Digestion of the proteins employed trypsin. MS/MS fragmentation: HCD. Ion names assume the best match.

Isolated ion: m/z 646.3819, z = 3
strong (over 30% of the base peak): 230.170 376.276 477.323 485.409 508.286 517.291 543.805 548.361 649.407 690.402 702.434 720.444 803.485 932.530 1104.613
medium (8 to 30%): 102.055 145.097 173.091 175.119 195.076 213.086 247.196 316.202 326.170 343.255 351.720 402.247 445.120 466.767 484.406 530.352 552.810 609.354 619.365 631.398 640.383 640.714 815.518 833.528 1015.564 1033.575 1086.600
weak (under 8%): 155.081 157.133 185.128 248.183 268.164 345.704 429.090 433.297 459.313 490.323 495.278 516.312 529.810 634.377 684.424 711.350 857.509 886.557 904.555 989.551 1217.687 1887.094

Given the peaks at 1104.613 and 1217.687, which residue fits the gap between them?
The spacing comes out at 113.074. That corresponds to leucine or isoleucine (L/I), residue mass 113.084.

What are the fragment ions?
376.276 is y1 +K(+229.16); 477.323 is y2 +T; 548.361 is y3 +A; 649.407 is y4 +T; 720.444 is y5 +A; 833.528 is y6 +L; 343.255 is b1 +(+229.16)-I; 490.323 is b2 +F; 619.365 is b3 +E; 690.402 is b4 +A; 803.485 is b5 +L; 932.530 is b6 +E; 1033.575 is b7 +T; 1104.613 is b8 +A; 1217.687 is b9 +L; 459.313 is y2-18; 530.352 is y3-18; 631.398 is y4-18; 316.202 is y4-18(2+); 702.434 is y5-18; 351.720 is y5-18(2+); 815.518 is y6-18; 886.557 is y7-18; 1015.564 is b7-18; 1086.600 is b8-18; 640.383 is prec-18(3+); 145.097 is int(TA-28); 155.081 is int(TA-18); 157.133 is int(AL-28); 173.091 is int(TA); 185.128 is int(AL); 102.055 is E immonium; 230.170 is whole tag; 640.714 is prec-18(3+) M+1

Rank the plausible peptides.
1. (+229.16)-IFEALETALATATK(+229.16) (confidence 0.90)

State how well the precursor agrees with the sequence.
Error in ppm: -2.5 (calculated m/z 646.3835).

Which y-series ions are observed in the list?
y1, y2, y3, y4, y5 and y6.

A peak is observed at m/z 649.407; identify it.
The ion at m/z 649.407 is y4, corresponding to the last 4 residues (TATK), charge 1+.

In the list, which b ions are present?
b1, b2, b3, b4, b5, b6, b7, b8 and b9.